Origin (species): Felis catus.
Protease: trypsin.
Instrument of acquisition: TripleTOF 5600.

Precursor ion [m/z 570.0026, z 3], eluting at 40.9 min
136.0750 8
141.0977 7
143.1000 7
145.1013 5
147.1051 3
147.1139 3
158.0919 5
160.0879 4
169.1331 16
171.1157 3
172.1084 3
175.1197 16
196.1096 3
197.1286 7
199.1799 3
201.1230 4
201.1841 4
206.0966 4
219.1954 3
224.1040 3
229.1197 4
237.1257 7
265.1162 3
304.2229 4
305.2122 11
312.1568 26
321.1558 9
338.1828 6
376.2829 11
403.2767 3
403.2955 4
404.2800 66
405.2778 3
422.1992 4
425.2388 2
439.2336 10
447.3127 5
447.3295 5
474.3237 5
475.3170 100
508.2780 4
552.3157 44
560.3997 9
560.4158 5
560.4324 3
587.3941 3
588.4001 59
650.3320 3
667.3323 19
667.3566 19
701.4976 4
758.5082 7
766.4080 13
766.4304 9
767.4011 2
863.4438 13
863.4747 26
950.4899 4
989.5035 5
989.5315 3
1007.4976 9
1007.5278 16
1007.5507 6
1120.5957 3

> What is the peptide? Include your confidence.
#1 [+304.2054]-VALIGSPVDLTYR | 0.99

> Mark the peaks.
175.1197 (y1); 338.1828 (y2); 439.2336 (y3); 552.3157 (y4); 667.3323 (y5); 766.4080 (y6); 863.4747 (y7); 950.4899 (y8); 1007.5278 (y9); 1120.5957 (y10); 404.2800 (b1); 475.3170 (b2); 588.4001 (b3); 701.4976 (b4); 758.5082 (b5); 158.0919 (y1-NH3); 321.1558 (y2-NH3); 422.1992 (y3-NH3); 989.5035 (y9-H2O); 376.2829 (a1); 447.3295 (a2); 560.3997 (a3); 169.1331 (int(PV-CO)); 197.1286 (int(PV)); 201.1230 (int(DL-CO)); 229.1197 (int(DL)); 237.1257 (int(TY-CO)); 265.1162 (int(TY)); 312.1568 (int(PVD)); 425.2388 (int(PVDL)); 136.0750 (Imm-Y); 305.2122 (tag ion)

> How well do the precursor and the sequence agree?
Error in ppm: -0.8 (calculated m/z 570.0031).